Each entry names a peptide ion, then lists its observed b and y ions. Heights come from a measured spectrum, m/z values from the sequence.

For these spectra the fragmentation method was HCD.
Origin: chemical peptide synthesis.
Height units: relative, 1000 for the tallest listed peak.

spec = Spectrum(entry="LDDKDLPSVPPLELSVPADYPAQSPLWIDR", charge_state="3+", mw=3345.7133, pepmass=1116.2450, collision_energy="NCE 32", mz=[175.119, 202.119, 229.118, 290.146, 344.145, 400.227, 403.230, 472.240, 507.772, 540.782, 587.267, 589.309, 589.309, 591.817, 645.851, 673.349, 700.351, 702.393, 710.372, 766.914, 797.404, 799.446, 810.430, 814.907, 859.964, 864.441, 884.436, 886.478, 983.504, 1014.537, 1080.557, 1085.563, 1085.574, 1182.615, 1182.627, 1231.129, 1290.694, 1345.690, 1419.737, 1460.717, 1531.754, 1619.853, 1628.807, 1718.921, 1727.875, 1814.907, 1927.991], intensity=[141, 6, 25, 74, 14, 9, 101, 43, 7, 19, 128, 100, 100, 137, 16, 77, 290, 37, 55, 26, 49, 259, 28, 257, 18, 25, 36, 260, 736, 93, 30, 95, 95, 1000, 1000, 5, 23, 251, 26, 81, 49, 16, 761, 50, 29, 36, 13], ion=["y1", "y3(2+)", "b2", "y2", "b3", "y6(2+)", "y3", "b4", "y8(2+)", "b10(2+)", "b5", "b11(2+)", "y4", "y10(2+)", "b12(2+)", "y11(2+)", "b6", "y5", "b13(2+)", "b14(2+)", "b7", "y6", "b15(2+)", "y14(2+)", "b16(2+)", "y15(2+)", "b8", "y7", "b9", "y8", "b10", "y19(2+)", "y9", "y21(2+)", "y10", "b23(2+)", "b12", "y11", "b13", "y12", "y13", "b15", "y14", "b16", "y15", "y16", "y17"])

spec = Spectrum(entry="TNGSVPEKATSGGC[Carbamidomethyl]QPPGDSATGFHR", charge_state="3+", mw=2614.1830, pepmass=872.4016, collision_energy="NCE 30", mz=[175.119, 216.098, 273.119, 312.178, 360.151, 388.196, 459.220, 516.268, 522.747, 571.273, 593.789, 617.315, 673.804, 688.353, 737.833, 775.385, 786.360, 884.447, 890.411, 901.897, 947.433, 965.945, 985.495, 1044.486, 1072.527, 1078.979, 1078.993, 1128.527, 1129.548, 1141.538, 1200.553, 1269.597, 1346.600, 1474.659], intensity=[60, 94, 50, 37, 55, 5, 62, 45, 99, 1000, 6, 41, 22, 21, 25, 140, 8, 18, 44, 7, 67, 8, 29, 408, 9, 197, 197, 20, 19, 565, 42, 16, 39, 109], ion=["y1", "b2", "b3", "y2", "b4", "y7(2+)", "b5", "y4", "y10(2+)", "y11(2+)", "b13(2+)", "y5", "b14(2+)", "y6", "b15(2+)", "y7", "b16(2+)", "b9", "y8", "y18(2+)", "y9", "y19(2+)", "b10", "y10", "b11", "b23(2+)", "y21(2+)", "y22(2+)", "b12", "y11", "y24(2+)", "y12", "b14", "b15"])

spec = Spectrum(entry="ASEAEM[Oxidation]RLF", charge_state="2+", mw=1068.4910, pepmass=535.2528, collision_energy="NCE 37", mz=[159.076, 166.086, 279.170, 288.119, 291.657, 356.178, 359.156, 391.697, 396.171, 435.271, 488.199, 582.307, 711.349, 782.387, 791.335, 904.419, 911.429, 998.461], intensity=[560, 322, 72, 288, 7, 31, 57, 57, 23, 330, 10, 588, 640, 1000, 72, 22, 280, 92], ion=["b2", "y1", "y2", "b3", "y4(2+)", "y5(2+)", "b4", "y6(2+)", "b7(2+)", "y3", "b5", "y4", "y5", "y6", "b7", "b8", "y7", "y8"])

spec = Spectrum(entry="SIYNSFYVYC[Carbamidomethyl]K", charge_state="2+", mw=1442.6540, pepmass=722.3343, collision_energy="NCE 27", mz=[147.113, 201.123, 307.143, 364.187, 470.207, 478.230, 565.262, 569.275, 622.276, 712.330, 732.339, 875.393, 879.407, 966.439, 974.462, 1080.482, 1243.545], intensity=[92, 574, 350, 101, 615, 26, 49, 333, 70, 20, 492, 15, 388, 648, 9, 673, 1000], ion=["y1", "b2", "y2", "b3", "y3", "b4", "b5", "y4", "y9(2+)", "b6", "y5", "b7", "y6", "y7", "b8", "y8", "y9"])

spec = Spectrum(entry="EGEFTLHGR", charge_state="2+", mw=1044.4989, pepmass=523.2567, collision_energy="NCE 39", mz=[175.119, 187.071, 232.140, 241.645, 292.169, 316.114, 365.703, 369.199, 430.225, 458.735, 482.283, 583.331, 730.399, 859.442, 916.464], intensity=[359, 317, 717, 81, 101, 118, 92, 1000, 39, 23, 798, 995, 562, 108, 125], ion=["y1", "b2", "y2", "y4(2+)", "y5(2+)", "b3", "y6(2+)", "y3", "y7(2+)", "y8(2+)", "y4", "y5", "y6", "y7", "y8"])

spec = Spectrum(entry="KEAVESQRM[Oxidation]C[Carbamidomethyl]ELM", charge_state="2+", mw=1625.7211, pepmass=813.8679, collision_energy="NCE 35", mz=[150.058, 258.145, 263.142, 329.182, 428.250, 464.746, 538.264, 557.293, 618.279, 644.325, 682.800, 739.342, 772.384, 855.352, 928.485, 1070.443, 1199.485, 1235.551, 1298.554, 1369.591, 1498.633], intensity=[382, 820, 308, 835, 563, 63, 76, 294, 163, 111, 1000, 581, 176, 168, 192, 561, 584, 300, 265, 339, 106], ion=["y1", "b2", "y2", "b3", "b4", "b8(2+)", "b9(2+)", "b5", "b10(2+)", "b6", "b11(2+)", "b12(2+)", "b7", "y6", "b8", "y8", "y9", "b10", "y10", "y11", "y12"])

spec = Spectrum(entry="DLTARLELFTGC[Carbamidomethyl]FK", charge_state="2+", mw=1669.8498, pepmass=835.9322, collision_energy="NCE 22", mz=[147.113, 294.181, 330.166, 454.212, 511.233, 557.304, 612.281, 721.877, 759.349, 778.419, 799.431, 872.433, 912.515, 1059.583, 1160.631, 1217.652, 1377.683, 1524.752], intensity=[161, 281, 168, 84, 235, 101, 218, 120, 149, 1000, 334, 186, 169, 233, 81, 90, 188, 147], ion=["y1", "y2", "b3", "y3", "y4", "b5", "y5", "y12(2+)", "y6", "y13(2+)", "b7", "y7", "b8", "b9", "b10", "b11", "b12", "b13"])